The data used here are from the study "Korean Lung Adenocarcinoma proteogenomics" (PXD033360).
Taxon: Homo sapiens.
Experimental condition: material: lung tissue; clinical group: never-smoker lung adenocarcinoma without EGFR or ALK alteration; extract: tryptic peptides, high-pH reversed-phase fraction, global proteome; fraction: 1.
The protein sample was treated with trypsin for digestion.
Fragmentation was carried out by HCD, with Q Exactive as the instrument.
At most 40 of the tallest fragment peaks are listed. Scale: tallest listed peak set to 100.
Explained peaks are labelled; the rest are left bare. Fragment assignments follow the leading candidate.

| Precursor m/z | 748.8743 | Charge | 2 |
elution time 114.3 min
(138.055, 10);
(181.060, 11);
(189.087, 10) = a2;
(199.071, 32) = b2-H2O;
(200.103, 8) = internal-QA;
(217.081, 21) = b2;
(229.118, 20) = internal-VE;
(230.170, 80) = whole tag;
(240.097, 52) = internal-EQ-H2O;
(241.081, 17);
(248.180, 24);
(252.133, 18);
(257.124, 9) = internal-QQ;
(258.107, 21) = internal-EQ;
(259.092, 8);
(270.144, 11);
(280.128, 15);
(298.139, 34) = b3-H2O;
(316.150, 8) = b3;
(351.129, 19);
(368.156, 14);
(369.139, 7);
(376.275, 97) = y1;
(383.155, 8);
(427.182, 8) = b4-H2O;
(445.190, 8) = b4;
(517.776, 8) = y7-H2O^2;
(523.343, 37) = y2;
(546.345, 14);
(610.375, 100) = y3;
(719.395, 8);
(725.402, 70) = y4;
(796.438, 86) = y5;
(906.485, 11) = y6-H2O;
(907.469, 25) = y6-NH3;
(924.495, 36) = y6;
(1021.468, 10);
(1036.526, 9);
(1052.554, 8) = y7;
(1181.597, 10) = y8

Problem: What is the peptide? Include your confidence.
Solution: ESVEQQADSFK[TMT6plex] (99%)

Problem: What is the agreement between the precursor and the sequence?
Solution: Theoretical m/z 748.8751; mass error -1.1 ppm.

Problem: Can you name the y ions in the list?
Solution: y1, y2, y3, y4, y5, y6, y7 and y8.

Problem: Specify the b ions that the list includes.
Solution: b2, b3 and b4.